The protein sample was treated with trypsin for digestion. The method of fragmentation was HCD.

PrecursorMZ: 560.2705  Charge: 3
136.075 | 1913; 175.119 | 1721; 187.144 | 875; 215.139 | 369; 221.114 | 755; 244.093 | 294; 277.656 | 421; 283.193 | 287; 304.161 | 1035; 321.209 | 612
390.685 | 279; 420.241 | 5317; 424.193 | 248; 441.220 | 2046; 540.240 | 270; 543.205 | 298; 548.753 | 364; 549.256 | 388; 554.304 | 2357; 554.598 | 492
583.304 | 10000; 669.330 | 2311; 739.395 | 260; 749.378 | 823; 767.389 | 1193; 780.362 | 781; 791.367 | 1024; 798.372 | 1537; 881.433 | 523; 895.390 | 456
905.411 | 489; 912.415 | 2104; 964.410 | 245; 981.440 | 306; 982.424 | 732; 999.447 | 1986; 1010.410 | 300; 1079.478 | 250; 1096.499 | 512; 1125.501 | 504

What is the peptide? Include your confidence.
1. (tmtpro)-DYPSNEDLHER, probability 99%

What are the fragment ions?
m/z 175.119: y1
m/z 304.161: y2
m/z 441.220: y3
m/z 221.114: y3²⁺
m/z 554.304: y4
m/z 277.656: y4²⁺
m/z 669.330: y5
m/z 798.372: y6
m/z 912.415: y7
m/z 999.447: y8
m/z 1096.499: y9
m/z 548.753: y9²⁺
m/z 420.241: b1
m/z 583.304: b2
m/z 767.389: b4
m/z 881.433: b5
m/z 1125.501: b7
m/z 424.193: y3-NH3
m/z 780.362: y6-H2O
m/z 390.685: y6-H2O²⁺
m/z 895.390: y7-NH3
m/z 981.440: y8-H2O
m/z 982.424: y8-NH3
m/z 1079.478: y9-NH3
m/z 540.240: y9-NH3²⁺
m/z 749.378: b4-H2O
m/z 739.395: a4
m/z 554.598: precursor-NH3³⁺
m/z 244.093: NE internal
m/z 543.205: PSNED internal
m/z 136.075: immonium Y
m/z 549.256: y9²⁺ iso1

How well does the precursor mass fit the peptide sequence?
m/z calculated: 560.2712. Resulting error: -1.3 ppm.

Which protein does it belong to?
Tuberin (Tsc2, Q61037), residues 129 to 139.

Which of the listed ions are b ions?
b1, b2, b4, b5 and b7.